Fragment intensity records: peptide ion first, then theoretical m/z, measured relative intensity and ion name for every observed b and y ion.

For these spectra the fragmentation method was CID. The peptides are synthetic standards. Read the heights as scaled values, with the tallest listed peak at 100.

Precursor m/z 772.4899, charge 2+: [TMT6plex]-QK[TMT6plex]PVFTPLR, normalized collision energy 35
358.229	17	b1
366.724	2	y6(2+)
385.256	18	y3
456.308	4	b4(2+)
486.303	16	y4
529.842	23	b5(2+)
580.366	73	b6(2+)
593.879	30	y8(2+)
628.892	2	b7(2+)
633.372	11	y5
685.434	56	b8(2+)
715.487	75	b2
732.440	4	y6
812.539	7	b3
829.493	100	y7
911.608	25	b4
1058.676	18	b5
1159.724	63	b6
1186.751	44	y8
1256.777	3	b7
1369.861	54	b8

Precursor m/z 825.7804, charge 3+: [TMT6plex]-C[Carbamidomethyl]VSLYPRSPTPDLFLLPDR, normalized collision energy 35
387.199	8	y3
390.201	15	b1
489.269	13	b2
494.777	1	y8(2+)
500.283	7	y4
543.303	2	y9(2+)
553.305	27	b7(2+)
576.301	16	b3
593.827	2	y10(2+)
596.821	13	b8(2+)
613.367	6	y5
642.353	3	y11(2+)
645.347	3	b9(2+)
685.869	3	y12(2+)
689.385	26	b4
695.871	8	b10(2+)
744.398	6	b11(2+)
760.435	14	y6
763.920	3	y13(2+)
801.911	80	b12(2+)
812.446	10	y14(2+)
852.449	42	b5
858.453	26	b13(2+)
873.519	100	y7
893.978	7	y15(2+)
931.987	26	b14(2+)
949.501	3	b6
950.520	9	y16(2+)
988.546	65	y8
994.036	15	y17(2+)
1043.570	28	y18(2+)
1045.071	37	b16(2+)
1085.599	22	y9
1093.598	2	b17(2+)
1105.603	3	b7
1151.111	91	b18(2+)
1186.647	2	y10
1192.635	1	b8
1283.699	17	y11
1370.731	12	y12
1390.735	1	b10

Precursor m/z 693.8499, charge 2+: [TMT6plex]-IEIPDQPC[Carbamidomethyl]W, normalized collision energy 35
343.254	1	b1
365.128	3	y2
462.181	70	y3
472.297	4	b2
585.381	51	b3
590.239	2	y4
797.461	4	b5
802.319	39	y6
915.403	3	y7
925.519	100	b6
1022.572	1	b7
1044.446	1	y8
1182.603	6	b8

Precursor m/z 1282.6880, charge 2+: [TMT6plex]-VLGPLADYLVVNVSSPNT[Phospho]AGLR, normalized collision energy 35
416.262	20	y4
442.323	15	b2
499.344	30	b3
596.397	10	b4
597.276	2	y5
598.277	3	y11(2+)
647.811	7	y12(2+)
697.345	3	y13(2+)
709.481	20	b5
711.319	11	y6
780.518	24	b6
808.371	20	y7
892.933	15	y16(2+)
895.545	100	b7
928.451	7	y17(2+)
982.435	19	y9
984.993	12	y18(2+)
1033.520	16	y19(2+)
1058.608	35	b8
1062.030	14	y20(2+)
1081.504	19	y10
1118.572	8	y21(2+)
1171.692	56	b9
1195.547	31	y11
1270.761	27	b10
1294.615	8	y12
1369.829	51	b11
1393.683	16	y13
1483.872	32	b12
1506.768	7	y14
1582.941	31	b13
1669.973	48	b14
1757.005	13	b15
1784.858	8	y16
1854.057	5	b16
1855.895	6	y17
1968.100	11	b17
1968.979	12	y18

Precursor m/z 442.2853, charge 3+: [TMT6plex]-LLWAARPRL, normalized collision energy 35
343.254	40	b1
385.256	60	y3
456.338	100	b2
470.800	40	b6(2+)
491.801	40	y8(2+)
642.418	60	b3
713.455	40	b4

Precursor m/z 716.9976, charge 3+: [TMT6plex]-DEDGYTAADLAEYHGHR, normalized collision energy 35
312.178	6	y2
335.164	8	y5(2+)
345.197	8	b1
369.199	29	y3
399.686	3	y6(2+)
435.204	5	y7(2+)
474.240	8	b2
491.746	62	y8(2+)
506.258	47	y4
549.260	23	y9(2+)
584.778	21	y10(2+)
589.267	26	b3
646.288	45	b4
669.322	100	y5
670.821	53	y12(2+)
752.352	14	y13(2+)
780.863	23	y14(2+)
798.364	58	y6
809.352	65	b5
838.377	23	y15(2+)
869.401	80	y7
890.897	48	b14(2+)
910.399	17	b6
919.408	27	b15(2+)
981.436	18	b7
982.485	30	y8
987.937	53	b16(2+)
1052.473	15	b8
1097.512	36	y9
1167.500	52	b9
1168.549	42	y10
1239.587	11	y11
1280.584	8	b10
1351.621	3	b11
1480.664	11	b12
1643.727	5	b13

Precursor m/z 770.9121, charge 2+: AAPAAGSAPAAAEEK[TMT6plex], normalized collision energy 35
240.134	1	b3
311.171	3	b4
376.276	6	y1
382.208	7	b5
439.230	4	b6
472.766	1	y7(2+)
505.318	6	y2
508.285	5	y8(2+)
526.262	9	b7
551.801	1	y9(2+)
580.311	11	y10(2+)
597.299	35	b8
615.830	7	y11(2+)
634.361	6	y3
651.349	5	y12(2+)
694.352	13	b9
699.875	100	y13(2+)
705.398	15	y4
735.393	8	y14(2+)
776.435	2	y5
836.426	5	b11
847.472	2	y6
907.463	2	b12
944.525	79	y7
1015.562	11	y8
1036.506	1	b13
1102.594	8	y9
1159.616	12	y10
1165.548	2	b14
1230.653	3	y11

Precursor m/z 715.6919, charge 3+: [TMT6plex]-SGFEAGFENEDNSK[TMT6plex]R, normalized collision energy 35
266.692	3	y2(2+)
310.208	2	y3(2+)
317.202	5	b1
367.230	100	y4(2+)
374.224	4	b2
424.743	26	y5(2+)
489.264	5	y6(2+)
521.292	10	b3
532.377	2	y2
546.286	55	y7(2+)
610.807	5	y8(2+)
619.409	4	y3
650.335	41	b4
684.341	11	y9(2+)
721.372	7	b5
733.452	12	y4
748.371	34	y11(2+)
778.393	27	b6
812.892	12	y12(2+)
848.479	6	y5
886.426	10	y13(2+)
914.937	29	y14(2+)
925.462	17	b7
977.521	11	y6
985.978	40	b14(2+)
1054.504	26	b8
1091.564	4	y7
1168.547	4	b9
1220.607	2	y8
1297.590	9	b10
1412.617	33	b11
1424.697	2	y10
1495.734	1	y11
1613.692	1	b13